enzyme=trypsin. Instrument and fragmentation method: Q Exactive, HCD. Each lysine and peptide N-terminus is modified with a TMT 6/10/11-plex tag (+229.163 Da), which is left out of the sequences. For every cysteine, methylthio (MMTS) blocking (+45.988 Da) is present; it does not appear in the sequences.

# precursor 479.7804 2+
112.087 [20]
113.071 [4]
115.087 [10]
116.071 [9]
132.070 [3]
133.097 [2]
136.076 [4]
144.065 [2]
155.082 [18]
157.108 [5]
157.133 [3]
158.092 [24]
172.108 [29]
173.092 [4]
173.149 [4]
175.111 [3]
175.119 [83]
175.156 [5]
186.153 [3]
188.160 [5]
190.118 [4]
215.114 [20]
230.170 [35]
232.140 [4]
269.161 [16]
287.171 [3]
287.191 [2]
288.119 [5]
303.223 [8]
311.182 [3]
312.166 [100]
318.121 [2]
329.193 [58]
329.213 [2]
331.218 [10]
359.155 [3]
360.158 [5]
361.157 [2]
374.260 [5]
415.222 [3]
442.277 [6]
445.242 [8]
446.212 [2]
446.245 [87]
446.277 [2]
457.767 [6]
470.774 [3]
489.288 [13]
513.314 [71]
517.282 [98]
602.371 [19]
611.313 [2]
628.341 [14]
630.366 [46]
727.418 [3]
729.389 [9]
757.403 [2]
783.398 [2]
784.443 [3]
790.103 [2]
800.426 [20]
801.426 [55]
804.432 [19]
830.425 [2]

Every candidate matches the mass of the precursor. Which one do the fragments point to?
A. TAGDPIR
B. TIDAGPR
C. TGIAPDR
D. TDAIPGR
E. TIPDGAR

D. How many b and y ions does each candidate match? 4 for A, 6 for B, 4 for C, 12 for D and 4 for E.

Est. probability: 99%
Ion assignments: 112.087 [immonium R-17] | 155.082 [internal PG] | 157.108 [y1-18] | 158.092 [y1-17] | 175.119 [y1] | 215.114 [y2-17] | 230.170 [cleaved tag] | 232.140 [y2] | 303.223 [a1] | 311.182 [y3-18] | 312.166 [y3-17] | 329.193 [y3] | 331.218 [b1] | 442.277 [y4] | 446.245 [b2] | 470.774 [precursor-18(2+)] | 489.288 [a3] | 513.314 [y5] | 517.282 [b3] | 602.371 [a4] | 611.313 [y6-17] | 628.341 [y6] | 630.366 [b4] | 727.418 [b5] | 784.443 [b6]